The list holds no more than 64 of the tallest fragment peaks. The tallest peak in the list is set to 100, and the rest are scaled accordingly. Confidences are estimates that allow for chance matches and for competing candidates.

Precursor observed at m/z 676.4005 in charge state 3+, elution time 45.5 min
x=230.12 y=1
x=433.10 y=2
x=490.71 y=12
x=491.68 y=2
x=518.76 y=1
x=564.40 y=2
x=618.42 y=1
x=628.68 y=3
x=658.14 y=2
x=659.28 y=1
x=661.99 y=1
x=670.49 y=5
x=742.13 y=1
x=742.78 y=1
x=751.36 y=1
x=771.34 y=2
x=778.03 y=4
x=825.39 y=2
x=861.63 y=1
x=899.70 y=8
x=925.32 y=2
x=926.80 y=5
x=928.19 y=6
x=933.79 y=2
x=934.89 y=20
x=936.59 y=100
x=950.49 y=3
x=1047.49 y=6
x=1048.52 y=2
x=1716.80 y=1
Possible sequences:
#1 (+304.21)-KK(+304.21)DFELNALNAR - favoured, 75%
#2 K(+304.21)K(+304.21)DFELNALNAR - outside chance, 20%
Too few site-determining ions to place the modification firmly.
Protein match: Myosin-7 (MYH7, P12883); Residues: 1082-1093; Observed mass: 2026.180 Da
Peak assignments, assuming the first: 490.71 -> b3²⁺, 1047.49 -> y9, 926.80 -> b11²⁺, 670.49 -> precursor-H2O³⁺, 778.03 -> b8²⁺, 628.68 -> b5²⁺, 433.10 -> b1, 564.40 -> b4²⁺, 658.14 -> y6, 771.34 -> y7, 1048.52 -> y9 iso1

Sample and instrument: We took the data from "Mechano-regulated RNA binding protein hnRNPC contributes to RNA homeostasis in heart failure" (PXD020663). The sample was obtained from Homo sapiens. The study asks how extracellular matrix remodelling in heart failure changes the RNA-binding protein hnRNPC, its localisation to the sarcomeric Z-disk, and alternative splicing. The proteomics part uses hnRNPC immunoprecipitation and TMT-labelled quantitative proteomics. Protease: trypsin. Spectra were acquired by CID fragmentation; the instrument was Orbitrap Fusion Lumos. Fragment m/z values are accurate only to about 0.5.